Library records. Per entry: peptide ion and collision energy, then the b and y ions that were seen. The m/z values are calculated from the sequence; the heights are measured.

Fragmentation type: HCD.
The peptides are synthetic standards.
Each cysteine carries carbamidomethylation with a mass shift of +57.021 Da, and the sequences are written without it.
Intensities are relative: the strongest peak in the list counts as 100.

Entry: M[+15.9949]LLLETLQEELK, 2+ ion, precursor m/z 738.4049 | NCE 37
[
147.113,18 [y1]
260.197,16 [y2]
261.127,88 [b2]
374.211,100 [b3]
389.239,13 [y3]
487.295,3 [b4]
518.282,24 [y4]
646.341,21 [y5]
759.425,13 [y6]
860.472,28 [y7]
989.515,34 [y8]
1102.599,40 [y9]
1215.683,16 [y10]
]

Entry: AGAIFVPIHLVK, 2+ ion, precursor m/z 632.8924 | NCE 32
[
129.066,7 [b2]
147.113,5 [y1]
200.103,48 [b3]
246.181,3 [y2]
313.187,17 [b4]
353.734,6 [y6 2+]
359.265,4 [y3]
403.268,3 [y7 2+]
460.255,12 [b5]
476.803,1 [y8 2+]
496.324,18 [y4]
533.345,1 [y9 2+]
559.324,3 [b6]
568.863,1 [y10 2+]
597.374,1 [y11 2+]
609.408,2 [y5]
706.461,100 [y6]
805.529,35 [y7]
906.520,1 [b9]
952.598,61 [y8]
1019.604,1 [b10]
1065.682,5 [y9]
1118.672,1 [b11]
1136.719,1 [y10]
1193.740,1 [y11]
]

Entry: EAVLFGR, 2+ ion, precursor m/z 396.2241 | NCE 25
[
175.119,7 [y1]
201.087,19 [b2]
232.140,41 [y2]
246.650,14 [y4 2+]
296.184,4 [y5 2+]
300.155,8 [b3]
379.209,100 [y3]
492.293,96 [y4]
591.361,38 [y5]
662.398,4 [y6]
]

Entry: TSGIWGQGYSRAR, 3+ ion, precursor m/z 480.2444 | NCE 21
[
175.119,1 [y1]
189.087,17 [b2]
246.108,7 [b3]
355.191,1 [y6 2+]
359.193,7 [b4]
419.220,1 [y7 2+]
447.731,23 [y8 2+]
540.770,87 [y9 2+]
545.272,2 [b5]
597.312,11 [y10 2+]
625.823,100 [y11 2+]
669.339,23 [y12 2+]
]

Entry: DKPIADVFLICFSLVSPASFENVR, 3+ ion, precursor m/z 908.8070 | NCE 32
[
175.119,29 [y1]
244.129,6 [b2]
274.187,9 [y2]
388.230,7 [y3]
443.737,2 [b8 2+]
460.235,14 [y8 2+]
500.279,5 [b9 2+]
503.751,3 [y9 2+]
517.273,4 [y4]
525.303,4 [b5]
640.330,8 [b6]
664.341,6 [y5]
739.398,12 [b7]
751.373,19 [y6]
822.410,17 [y7]
886.467,17 [b8]
919.463,94 [y8]
999.551,25 [b9]
1006.495,100 [y9]
1105.564,56 [y10]
1112.635,21 [b10]
1218.648,11 [y11]
1272.666,7 [b11]
1305.680,13 [y12]
1452.748,6 [y13]
1506.766,2 [b13]
1612.779,3 [y14]
]

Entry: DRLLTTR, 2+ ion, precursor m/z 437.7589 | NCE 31
[
175.119,24 [y1]
272.135,6 [b2]
276.167,3 [y2]
300.179,1 [b5 2+]
302.195,1 [y5 2+]
377.214,12 [y3]
380.245,100 [y6 2+]
385.219,2 [b3]
490.298,17 [y4]
498.303,7 [b4]
599.351,6 [b5]
603.382,24 [y5]
700.399,7 [b6]
]

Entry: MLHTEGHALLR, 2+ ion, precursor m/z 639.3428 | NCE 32
[
175.119,18 [y1]
288.203,4 [y2]
382.191,41 [b3]
401.287,5 [y3]
448.751,3 [y8 2+]
472.324,5 [y4]
483.238,6 [b4]
495.745,3 [b9 2+]
517.281,100 [y9 2+]
573.823,13 [y10 2+]
609.383,6 [y5]
612.281,5 [b5]
666.405,30 [y6]
795.447,40 [y7]
896.495,77 [y8]
990.483,5 [b9]
1033.554,22 [y9]
]

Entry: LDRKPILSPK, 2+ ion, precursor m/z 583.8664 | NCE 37
[
147.113,28 [y1]
229.118,1 [b2]
244.166,100 [y2]
305.687,1 [b5 2+]
331.198,19 [y3]
362.229,1 [b6 2+]
385.219,7 [b3]
418.771,1 [b7 2+]
444.282,2 [y4]
462.287,2 [b8 2+]
469.811,8 [y8 2+]
510.814,2 [b9 2+]
513.314,9 [b4]
610.367,2 [b5]
654.419,3 [y6]
723.451,10 [b6]
782.513,2 [y7]
836.535,14 [b7]
923.567,16 [b8]
]

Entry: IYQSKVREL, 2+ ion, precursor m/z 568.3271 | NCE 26
[
277.155,23 [b2]
405.213,14 [b3]
417.246,11 [y3]
430.253,42 [y7 2+]
438.259,6 [b7 2+]
492.245,4 [b4]
502.780,15 [b8 2+]
511.785,100 [y8 2+]
516.314,23 [y4]
620.340,3 [b5]
644.409,13 [y5]
719.409,5 [b6]
731.441,56 [y6]
859.500,71 [y7]
875.510,2 [b7]
1022.563,12 [y8]
]

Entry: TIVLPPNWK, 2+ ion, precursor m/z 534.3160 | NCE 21
[
147.113,1 [y1]
215.139,63 [b2]
314.207,54 [b3]
321.174,10 [y5 2+]
333.192,1 [y2]
377.716,1 [y6 2+]
427.292,18 [b4]
483.792,1 [y8 2+]
524.344,1 [b5]
544.288,2 [y4]
641.341,100 [y5]
754.425,38 [y6]
853.493,95 [y7]
921.519,1 [b8]
]